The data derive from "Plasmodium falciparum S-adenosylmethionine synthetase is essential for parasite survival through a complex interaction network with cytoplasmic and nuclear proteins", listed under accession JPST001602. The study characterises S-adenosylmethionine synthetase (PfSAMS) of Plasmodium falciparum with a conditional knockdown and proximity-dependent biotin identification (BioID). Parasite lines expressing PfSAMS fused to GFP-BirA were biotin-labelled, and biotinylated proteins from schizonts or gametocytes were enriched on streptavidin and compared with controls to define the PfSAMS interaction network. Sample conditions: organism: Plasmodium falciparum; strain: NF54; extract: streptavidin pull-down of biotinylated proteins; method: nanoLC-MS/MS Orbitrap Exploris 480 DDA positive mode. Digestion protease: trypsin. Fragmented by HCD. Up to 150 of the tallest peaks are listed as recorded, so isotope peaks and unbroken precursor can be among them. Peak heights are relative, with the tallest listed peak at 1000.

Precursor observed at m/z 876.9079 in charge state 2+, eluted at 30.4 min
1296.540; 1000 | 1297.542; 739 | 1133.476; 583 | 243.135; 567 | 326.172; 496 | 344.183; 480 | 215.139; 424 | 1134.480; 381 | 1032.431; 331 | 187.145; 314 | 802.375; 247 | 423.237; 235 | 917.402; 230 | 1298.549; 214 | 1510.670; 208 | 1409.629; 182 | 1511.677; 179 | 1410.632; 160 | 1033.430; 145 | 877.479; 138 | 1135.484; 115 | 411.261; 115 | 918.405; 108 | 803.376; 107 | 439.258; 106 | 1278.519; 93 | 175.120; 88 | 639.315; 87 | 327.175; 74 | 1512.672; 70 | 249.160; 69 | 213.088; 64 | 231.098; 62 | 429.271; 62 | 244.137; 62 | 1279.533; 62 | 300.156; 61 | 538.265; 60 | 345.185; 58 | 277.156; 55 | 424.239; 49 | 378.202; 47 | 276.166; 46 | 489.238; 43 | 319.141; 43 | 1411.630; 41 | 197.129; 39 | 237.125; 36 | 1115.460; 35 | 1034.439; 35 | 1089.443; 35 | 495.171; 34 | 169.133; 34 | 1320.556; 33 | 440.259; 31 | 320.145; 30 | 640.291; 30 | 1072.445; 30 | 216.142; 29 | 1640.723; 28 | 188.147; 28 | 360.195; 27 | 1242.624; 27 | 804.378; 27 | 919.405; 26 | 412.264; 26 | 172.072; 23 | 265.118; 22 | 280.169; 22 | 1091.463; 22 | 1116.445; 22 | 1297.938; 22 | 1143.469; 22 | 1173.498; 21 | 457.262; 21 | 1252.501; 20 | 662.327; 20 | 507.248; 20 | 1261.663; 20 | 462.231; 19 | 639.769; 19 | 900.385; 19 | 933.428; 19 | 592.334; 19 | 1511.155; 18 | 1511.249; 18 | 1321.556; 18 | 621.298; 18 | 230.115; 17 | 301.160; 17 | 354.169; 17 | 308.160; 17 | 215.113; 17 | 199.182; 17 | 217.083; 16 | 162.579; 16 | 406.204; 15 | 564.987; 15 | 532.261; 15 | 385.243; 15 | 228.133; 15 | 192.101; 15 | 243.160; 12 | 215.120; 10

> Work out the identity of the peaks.
* 175.120 = y1
* 276.166 = y2
* 423.237 = y3
* 538.265 = y4
* 639.315 = y5
* 802.375 = y6
* 917.402 = y7
* 1032.431 = y8
* 1133.476 = y9
* 1296.540 = y10
* 1409.629 = y11
* 1510.670 = y12
* 243.135 = b2
* 344.183 = b3
* 457.262 = b4
* 621.298 = y5-H2O
* 900.385 = y7-NH3
* 1115.460 = y9-H2O
* 1116.445 = y9-NH3
* 1278.519 = y10-H2O
* 639.769 = y10-H2O++
* 326.172 = b3-H2O
* 439.258 = b4-H2O
* 933.428 = b8-H2O
* 215.139 = a2
* 429.271 = a4
* 213.088 = int ET-H2O
* 217.083 = int TD
* 231.098 = int ET
* 237.125 = int YT-CO
* 249.160 = int IY-CO
* 265.118 = int YT
* 277.156 = int IY
* 360.195 = int TIY-H2O
* 378.202 = int TIY
* 495.171 = int YTDD
* 507.248 = int ETIY
* 216.142 = a2 M+1
* 244.137 = b2 M+1
* 327.175 = b3-H2O M+1
* 345.185 = b3 M+1
* 424.239 = y3 M+1
* 440.259 = b4-H2O M+1
* 803.376 = y6 M+1
* 804.378 = y6 M+2
* 918.405 = y7 M+1
* 919.405 = y7 M+2
* 1033.430 = y8 M+1
* 1034.439 = y8 M+2
* 1134.480 = y9 M+1
* 1135.484 = y9 M+2
* 1279.533 = y10-H2O M+1
* 1297.542 = y10 M+1
* 1298.549 = y10 M+2
* 1410.632 = y11 M+1
* 1411.630 = y11 M+2
* 1511.677 = y12 M+1
* 1512.672 = y12 M+2

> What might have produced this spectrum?
IETIYTDDYTDFTR (99%)

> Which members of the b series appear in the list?
b2, b3 and b4.

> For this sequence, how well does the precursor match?
The deviation from the calculated m/z of 876.9018 is +7.0 ppm.

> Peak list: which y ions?
y1, y2, y3, y4, y5, y6, y7, y8, y9, y10, y11 and y12.